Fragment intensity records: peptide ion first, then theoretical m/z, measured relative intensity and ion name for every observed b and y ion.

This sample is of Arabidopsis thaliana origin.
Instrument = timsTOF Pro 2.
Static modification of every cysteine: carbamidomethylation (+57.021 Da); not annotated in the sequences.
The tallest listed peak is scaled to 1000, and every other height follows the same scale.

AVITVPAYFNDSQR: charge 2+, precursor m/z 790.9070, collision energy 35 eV
385.24 849 [b4+];
484.31 264 [b5+];
929.41 915 [y7+];
1000.45 991 [y8+];
1097.50 1000 [y9+];
1196.57 962 [y10+];
1297.62 736 [y11+]

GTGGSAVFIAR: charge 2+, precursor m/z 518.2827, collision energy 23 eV
359.24 513 [y3+];
360.15 323 [b5+];
506.31 292 [y4+];
530.26 641 [b7+];
605.38 559 [y5+];
676.41 461 [y6+];
763.45 169 [y7+];
790.41 564 [b9+];
820.47 267 [y8+];
877.49 1000 [y9+]

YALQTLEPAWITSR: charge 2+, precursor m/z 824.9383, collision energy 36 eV
235.11 681 [b2+];
348.19 308 [b3+];
363.20 25 [y3+];
476.25 577 [b4+];
476.28 190 [y4+];
577.30 225 [b5+];
662.36 517 [y5+];
690.38 129 [b6+];
733.40 261 [y6+];
819.42 327 [b7+];
830.45 1000 [y7+];
959.49 648 [y8+];
1072.58 335 [y9+];
1173.59 179 [b10+];
1173.63 511 [y10+];
1286.68 225 [b11+];
1301.68 198 [y11+];
1414.77 137 [y12+]

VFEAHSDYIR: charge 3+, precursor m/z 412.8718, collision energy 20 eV
431.21 361 [y7++];
451.27 249 [y3+];
495.74 243 [y8++];
569.27 1000 [y9++];
653.33 368 [y5+];
790.38 243 [y6+];
861.42 31 [y7+]

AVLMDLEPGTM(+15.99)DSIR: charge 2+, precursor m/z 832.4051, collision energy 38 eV
490.26 539 [y4+];
530.26 304 [b5+];
637.30 396 [y5+];
772.39 1000 [b7+];
795.37 369 [y7+];
869.44 277 [b8+];
892.42 406 [y8+];
1021.46 548 [y9+];
1134.55 309 [y10+];
1249.57 221 [y11+];
1493.70 46 [y13+]

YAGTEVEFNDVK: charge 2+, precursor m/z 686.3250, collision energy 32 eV
235.11 577 [b2+];
292.13 785 [b3+];
393.18 1000 [b4+];
475.25 385 [y4+];
522.22 254 [b5+];
621.29 823 [b6+];
751.36 523 [y6+];
850.43 908 [y7+];
897.40 715 [b8+];
979.47 300 [y8+];
1080.52 892 [y9+];
1126.47 708 [b10+];
1137.54 731 [y10+];
1208.58 231 [y11+]

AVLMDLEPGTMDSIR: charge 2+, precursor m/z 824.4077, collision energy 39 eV
284.20 759 [b3+];
375.24 825 [y3+];
415.24 314 [b4+];
530.26 569 [b5+];
621.30 715 [y5+];
643.35 854 [b6+];
772.39 664 [b7+];
779.37 635 [y7+];
876.42 1000 [y8+];
1005.47 146 [y9+];
1118.55 767 [y10+];
1233.58 474 [y11+];
1364.62 277 [y12+]

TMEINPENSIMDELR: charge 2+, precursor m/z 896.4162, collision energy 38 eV
362.14 1000 [b3+];
475.22 702 [b4+];
532.27 851 [y4+];
589.27 447 [b5+];
663.31 333 [y5+];
776.40 234 [y6+];
863.43 496 [y7+];
977.47 255 [y8+];
1106.51 177 [y9+];
1203.57 638 [y10+];
1317.61 291 [y11+];
1430.69 170 [y12+]